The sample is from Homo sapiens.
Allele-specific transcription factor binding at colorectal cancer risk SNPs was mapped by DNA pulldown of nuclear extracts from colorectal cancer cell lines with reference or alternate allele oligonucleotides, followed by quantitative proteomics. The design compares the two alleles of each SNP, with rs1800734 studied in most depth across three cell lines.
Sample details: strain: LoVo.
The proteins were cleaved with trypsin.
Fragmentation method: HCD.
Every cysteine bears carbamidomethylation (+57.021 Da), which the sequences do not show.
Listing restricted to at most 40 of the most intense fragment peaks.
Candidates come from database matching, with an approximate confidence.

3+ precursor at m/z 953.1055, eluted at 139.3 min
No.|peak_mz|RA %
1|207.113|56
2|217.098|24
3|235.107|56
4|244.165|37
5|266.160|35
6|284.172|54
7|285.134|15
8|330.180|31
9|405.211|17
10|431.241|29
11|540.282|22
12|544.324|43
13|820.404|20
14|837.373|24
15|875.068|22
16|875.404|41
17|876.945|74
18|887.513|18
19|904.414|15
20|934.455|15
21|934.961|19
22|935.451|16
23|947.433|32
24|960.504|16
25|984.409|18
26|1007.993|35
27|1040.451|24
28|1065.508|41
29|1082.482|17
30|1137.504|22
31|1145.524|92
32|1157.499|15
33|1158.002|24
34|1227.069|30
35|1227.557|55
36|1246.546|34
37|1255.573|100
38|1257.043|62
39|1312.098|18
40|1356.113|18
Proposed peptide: FSLGYCDFDLRPCHETTVDIFHK
Conf.: 99%
Modified residues: only the fixed ones | Formula: C128H185N33O38S2 | Matched intensity: 75% | Bonds covered: 15 of 22 | Protein: MIT domain-containing protein 1 (MITD1, Q8WV92) | Location: 221-243 | Observed mass: 2856.295 Da | Stretches of unproven order: F1-S2, R11-E15, T16-V18
Explained peaks: y20++ (1255.573), y18++ (1145.524), y14++ (876.945), b2 (235.107), a2 (207.113), y2 (284.172), y4 (544.324), y17++ (1065.508), y21+++ isotope (875.404), y2-H2O (266.160), y16++ (1007.993), y20-H2O++ (1246.546), parent-NH3+++ (947.433), y5++ (330.180), y19++ (1227.069), y3 (431.241), b2-H2O (217.098), b19++ isotope (1158.002), y21+++ (875.068), y13++ (820.404), y15++ isotope (934.961), y21++ (1312.098), b22++ (1356.113), b4 (405.211), y8 (960.504), int. FH (285.134), b19++ (1157.499), y15++ (934.455)